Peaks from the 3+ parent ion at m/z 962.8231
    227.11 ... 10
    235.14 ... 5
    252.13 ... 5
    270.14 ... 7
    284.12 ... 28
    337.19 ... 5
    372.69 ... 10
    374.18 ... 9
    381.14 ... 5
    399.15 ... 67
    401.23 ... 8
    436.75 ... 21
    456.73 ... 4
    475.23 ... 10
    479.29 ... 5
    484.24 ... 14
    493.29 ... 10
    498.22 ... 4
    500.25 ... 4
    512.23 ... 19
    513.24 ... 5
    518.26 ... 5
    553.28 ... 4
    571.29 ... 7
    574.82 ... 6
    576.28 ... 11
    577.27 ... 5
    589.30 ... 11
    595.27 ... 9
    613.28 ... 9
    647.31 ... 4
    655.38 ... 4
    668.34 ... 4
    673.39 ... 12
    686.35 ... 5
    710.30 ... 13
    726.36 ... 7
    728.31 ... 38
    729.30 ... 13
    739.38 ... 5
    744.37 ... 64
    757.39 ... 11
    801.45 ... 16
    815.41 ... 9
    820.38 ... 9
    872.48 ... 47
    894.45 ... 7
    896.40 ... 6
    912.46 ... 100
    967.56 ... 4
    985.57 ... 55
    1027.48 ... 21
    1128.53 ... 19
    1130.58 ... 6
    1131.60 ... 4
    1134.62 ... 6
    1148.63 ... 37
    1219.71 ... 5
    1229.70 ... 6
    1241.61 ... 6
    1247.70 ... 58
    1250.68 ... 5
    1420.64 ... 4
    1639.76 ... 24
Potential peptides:
1. KGSITSVQAIYVPADDLTDPAPATTFAH (prob. 0.99)
Mods: none | Chemical formula: C129H200N32O43 | Calculated monoisotopic mass: 2885.4447 Da | Precursor error: +1.0 ppm | Share of listed intensity explained: 77% | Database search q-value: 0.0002 | Precursor neutral mass: 2885.447 Da | Peptide ends: one end was not made by the enzyme | Stretches of unproven order: K1-V7, P13-D16, A27-H28
Ion assignments:
- 227.11: y2
- 374.18: y3
- 475.23: y4
- 576.28: y5
- 647.31: y6
- 744.37: y7
- 372.69: y7^2
- 815.41: y8
- 912.46: y9
- 456.73: y9^2
- 1027.48: y10
- 1128.53: y11
- 1241.61: y12
- 1639.76: y16
- 820.38: y16^2
- 673.39: b7
- 801.45: b8
- 401.23: b8^2
- 872.48: b9
- 436.75: b9^2
- 985.57: b10
- 493.29: b10^2
- 1148.63: b11
- 574.82: b11^2
- 1247.70: b12
- 726.36: y7-H2O
- 894.45: y9-H2O
- 235.14: b5-H2O^2
- 655.38: b7-H2O
- 967.56: b10-H2O
- 1131.60: b11-NH3
- 1229.70: b12-H2O
- 757.39: b15-NH3^2
- 1219.71: a12
- 337.19: int. PAPA
- 399.15: int. PADD
- 518.26: int. PATTF
- 589.30: int. PATTFA
- 613.28: int. PADDLT

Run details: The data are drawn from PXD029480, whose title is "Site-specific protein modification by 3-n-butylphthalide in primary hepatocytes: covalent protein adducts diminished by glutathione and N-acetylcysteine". Species: Rattus norvegicus. Digestion of the proteins employed trypsin. Tandem mass spectra were obtained on Q Exactive HF-X.